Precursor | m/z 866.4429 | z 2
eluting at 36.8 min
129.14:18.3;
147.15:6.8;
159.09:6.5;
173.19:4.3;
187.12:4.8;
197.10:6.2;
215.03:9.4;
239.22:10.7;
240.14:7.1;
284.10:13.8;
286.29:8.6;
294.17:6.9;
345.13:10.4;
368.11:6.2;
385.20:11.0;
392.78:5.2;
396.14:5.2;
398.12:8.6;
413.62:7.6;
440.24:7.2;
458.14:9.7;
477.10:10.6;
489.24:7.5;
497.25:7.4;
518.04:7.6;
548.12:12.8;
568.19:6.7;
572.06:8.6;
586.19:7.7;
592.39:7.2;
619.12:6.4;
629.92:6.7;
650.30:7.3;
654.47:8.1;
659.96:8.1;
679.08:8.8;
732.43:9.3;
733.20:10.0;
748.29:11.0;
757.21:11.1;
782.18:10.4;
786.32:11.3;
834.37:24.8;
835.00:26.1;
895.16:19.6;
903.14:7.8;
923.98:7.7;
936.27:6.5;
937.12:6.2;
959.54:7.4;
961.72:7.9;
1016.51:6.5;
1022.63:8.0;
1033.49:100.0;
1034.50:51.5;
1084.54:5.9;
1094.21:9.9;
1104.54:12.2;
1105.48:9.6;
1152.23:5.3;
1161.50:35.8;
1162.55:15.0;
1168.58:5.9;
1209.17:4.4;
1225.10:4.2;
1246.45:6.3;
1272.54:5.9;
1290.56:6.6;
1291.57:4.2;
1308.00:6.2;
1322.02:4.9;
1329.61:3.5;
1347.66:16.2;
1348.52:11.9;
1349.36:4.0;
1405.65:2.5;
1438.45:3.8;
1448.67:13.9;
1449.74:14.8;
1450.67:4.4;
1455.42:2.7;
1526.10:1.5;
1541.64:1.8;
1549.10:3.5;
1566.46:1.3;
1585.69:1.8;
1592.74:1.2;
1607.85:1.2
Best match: VAITGEGAPSTSLANDTK
Confidence: firm, 99%
Elemental formula: C72H122N20O29
Intensity explained: 47%
Backbone bonds with an ion: 11 of 17
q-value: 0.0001
Precursor neutral mass: 1730.871 Da
Assignments:
147.15  y1 +K
477.10  y4 +NDT
548.12  y5 +A
748.29  y7 +SL
936.27  y9 +ST
1033.49  y10 +P
1104.54  y11 +A
1161.50  y12 +G
1290.56  y13 +E
1347.66  y14 +G
1448.67  y15 +T
284.10  b3 +VAI
385.20  b4 +T
1585.69  b17
129.14  y1-H2O
345.13  y3-H2O
1016.51  y10-NH3
1272.54  y13-H2O
1329.61  y14-H2O
1034.50  y10 13C
1105.48  y11 13C
1162.55  y12 13C
1291.57  y13 13C
1348.52  y14 13C
1449.74  y15 13C

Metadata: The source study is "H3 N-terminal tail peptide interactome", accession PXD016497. This one is from Xenopus laevis. Sample details: material: egg extract; extract: biotinylated H3.3 N-terminal tail peptide pull-down, streptavidin beads. The proteins were cleaved with trypsin. Instrument = Orbitrap Fusion; fragmentation = HCD. Fragments were measured at unit resolution, so match them within 0.5 m/z.